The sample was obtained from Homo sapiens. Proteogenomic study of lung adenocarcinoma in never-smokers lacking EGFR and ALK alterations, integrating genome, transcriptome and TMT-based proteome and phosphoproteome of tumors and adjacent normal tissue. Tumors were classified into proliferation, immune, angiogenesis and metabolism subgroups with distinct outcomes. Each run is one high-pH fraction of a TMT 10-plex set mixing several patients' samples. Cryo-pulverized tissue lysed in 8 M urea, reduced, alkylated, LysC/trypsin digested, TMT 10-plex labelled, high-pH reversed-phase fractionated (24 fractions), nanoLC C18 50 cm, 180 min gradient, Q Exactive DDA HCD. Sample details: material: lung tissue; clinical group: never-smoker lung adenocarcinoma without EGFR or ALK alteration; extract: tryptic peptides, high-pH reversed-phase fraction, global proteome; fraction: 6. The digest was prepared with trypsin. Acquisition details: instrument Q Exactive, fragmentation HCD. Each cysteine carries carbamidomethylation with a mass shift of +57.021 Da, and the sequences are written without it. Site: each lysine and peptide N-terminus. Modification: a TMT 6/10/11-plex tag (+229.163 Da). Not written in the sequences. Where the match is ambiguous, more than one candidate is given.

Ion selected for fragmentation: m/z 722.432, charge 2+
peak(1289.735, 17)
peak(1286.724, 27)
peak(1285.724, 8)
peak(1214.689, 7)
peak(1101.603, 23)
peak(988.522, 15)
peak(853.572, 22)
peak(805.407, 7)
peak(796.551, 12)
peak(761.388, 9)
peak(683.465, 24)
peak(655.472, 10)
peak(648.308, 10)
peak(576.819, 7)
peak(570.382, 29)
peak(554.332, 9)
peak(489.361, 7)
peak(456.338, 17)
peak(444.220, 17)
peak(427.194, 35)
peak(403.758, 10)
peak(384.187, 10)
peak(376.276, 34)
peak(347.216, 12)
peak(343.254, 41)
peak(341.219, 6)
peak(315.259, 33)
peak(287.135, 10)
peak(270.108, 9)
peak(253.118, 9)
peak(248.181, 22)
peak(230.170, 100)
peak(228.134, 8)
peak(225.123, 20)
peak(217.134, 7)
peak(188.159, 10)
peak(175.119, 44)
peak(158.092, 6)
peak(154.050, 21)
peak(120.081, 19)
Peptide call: IINLLGFPGDR
Posterior probability: 0.99
Other possibilities: none
Formula: C64[13C]4H111N16[15N]O17
Calculated monoisotopic mass: 1442.8448 Da
Bond coverage: 8 of 10
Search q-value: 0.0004
Measured neutral mass: 1442.849 Da
Explained peaks: 175.119 y(1) | 444.220 y(4) | 648.308 y(6) | 761.388 y(7) | 988.522 y(9) | 1101.603 y(10) | 343.254 b(1) | 456.338 b(2) | 570.382 b(3) | 683.465 b(4) | 796.551 b(5) | 853.572 b(6) | 158.092 y(1)-NH3 | 427.194 y(4)-NH3 | 315.259 a(1) | 655.472 a(4) | 228.134 int IN | 270.108 int PGD | 341.219 int INL | 120.081 Imm-F | 230.170 intact tag